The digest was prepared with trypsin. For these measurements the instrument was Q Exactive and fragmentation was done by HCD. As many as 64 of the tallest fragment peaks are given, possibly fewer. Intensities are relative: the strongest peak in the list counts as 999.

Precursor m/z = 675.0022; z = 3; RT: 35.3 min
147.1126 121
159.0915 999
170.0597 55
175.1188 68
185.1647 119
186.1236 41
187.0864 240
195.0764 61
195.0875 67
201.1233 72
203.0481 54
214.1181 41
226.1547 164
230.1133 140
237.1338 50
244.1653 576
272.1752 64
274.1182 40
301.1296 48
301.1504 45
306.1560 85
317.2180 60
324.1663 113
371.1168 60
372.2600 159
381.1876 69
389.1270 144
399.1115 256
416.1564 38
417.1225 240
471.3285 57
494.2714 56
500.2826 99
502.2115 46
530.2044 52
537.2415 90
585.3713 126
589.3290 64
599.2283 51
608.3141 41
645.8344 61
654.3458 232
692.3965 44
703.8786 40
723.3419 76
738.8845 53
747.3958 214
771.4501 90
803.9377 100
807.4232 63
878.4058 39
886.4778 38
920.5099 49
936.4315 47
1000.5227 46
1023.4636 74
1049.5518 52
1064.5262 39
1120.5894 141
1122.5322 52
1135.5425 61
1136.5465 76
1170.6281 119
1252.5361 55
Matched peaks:
  147.1126 y1
  244.1653 y2
  372.2600 y3
  471.3285 y4
  585.3713 y5
  771.4501 y6
  886.4778 y7
  1000.5227 y8
  1170.6281 y10
  654.3458 y11(2+)
  703.8786 y12(2+)
  747.3958 y13(2+)
  803.9377 y14(2+)
  417.1225 b3
  530.2044 b4
  1023.4636 b9
  1252.5361 b11
  226.1547 y2-H2O
  645.8344 y11-NH3(2+)
  738.8845 y13-NH3(2+)
  399.1115 b3-H2O
  599.2283 b5-H2O
  203.0481 a2
  389.1270 a3
  502.2115 a4
  186.1236 internal NV-CO
  195.0875 internal HG
  201.1233 internal IS
  214.1181 internal NV
  237.1338 internal VH
  274.1182 internal SW
  301.1296 internal WN
  306.1560 internal SVH-H2O
  324.1663 internal SVH
  381.1876 internal SVHG
  416.1564 internal NDW
  159.0915 immonium W
Proposed peptide: C[Pyro-carbamidomethyl]SWISVHGLNDWNVKPK
How sure: 0.70